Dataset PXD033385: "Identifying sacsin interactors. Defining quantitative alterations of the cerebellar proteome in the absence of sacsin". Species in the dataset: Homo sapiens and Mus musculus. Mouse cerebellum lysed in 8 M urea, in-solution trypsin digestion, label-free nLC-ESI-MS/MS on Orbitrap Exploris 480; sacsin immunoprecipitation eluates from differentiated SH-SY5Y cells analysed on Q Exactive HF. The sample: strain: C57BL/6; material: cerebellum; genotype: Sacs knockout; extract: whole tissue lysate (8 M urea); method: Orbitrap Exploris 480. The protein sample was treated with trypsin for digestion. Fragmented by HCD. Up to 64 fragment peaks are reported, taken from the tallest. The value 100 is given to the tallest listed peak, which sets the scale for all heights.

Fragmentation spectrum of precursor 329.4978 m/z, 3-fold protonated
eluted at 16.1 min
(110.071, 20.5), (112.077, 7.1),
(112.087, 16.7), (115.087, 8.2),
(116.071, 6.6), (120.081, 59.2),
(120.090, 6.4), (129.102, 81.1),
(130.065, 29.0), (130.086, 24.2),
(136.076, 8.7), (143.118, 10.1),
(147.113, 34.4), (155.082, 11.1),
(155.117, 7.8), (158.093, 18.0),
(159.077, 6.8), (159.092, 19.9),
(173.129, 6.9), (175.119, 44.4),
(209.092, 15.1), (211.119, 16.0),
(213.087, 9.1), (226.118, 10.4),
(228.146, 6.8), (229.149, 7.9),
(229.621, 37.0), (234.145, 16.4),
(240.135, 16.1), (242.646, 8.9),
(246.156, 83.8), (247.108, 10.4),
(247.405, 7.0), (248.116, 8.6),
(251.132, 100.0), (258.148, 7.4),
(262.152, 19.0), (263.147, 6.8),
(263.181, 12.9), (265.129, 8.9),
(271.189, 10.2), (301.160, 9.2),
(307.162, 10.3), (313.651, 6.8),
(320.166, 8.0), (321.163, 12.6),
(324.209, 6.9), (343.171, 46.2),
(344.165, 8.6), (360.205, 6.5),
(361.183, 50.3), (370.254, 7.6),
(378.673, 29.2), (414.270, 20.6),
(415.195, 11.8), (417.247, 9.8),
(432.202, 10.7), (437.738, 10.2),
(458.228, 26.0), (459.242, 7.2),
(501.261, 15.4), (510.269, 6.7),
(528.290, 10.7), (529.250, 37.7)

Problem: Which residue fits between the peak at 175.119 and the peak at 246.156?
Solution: The match is alanine (A): gap 71.037, residue mass 71.037.

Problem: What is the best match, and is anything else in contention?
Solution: ARDWPDAR
Confidence: 0.99

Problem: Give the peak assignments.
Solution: 175.119 is y1, 246.156 is y2, 361.183 is y3, 229.621 is y4++, 228.146 is b2, 343.171 is b3, 529.250 is b4, 265.129 is b4++, 313.651 is b5++, 158.093 is y1-NH3, 211.119 is b2-NH3, 112.087 is imm. R-NH3, 159.092 is imm. W

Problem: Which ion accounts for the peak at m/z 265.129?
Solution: The peak at m/z 265.129 is b4++: the first 4 residues (ARDW), charge 2+.

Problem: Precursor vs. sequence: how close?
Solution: The computed m/z is 329.4983; the error is therefore -1.4 ppm.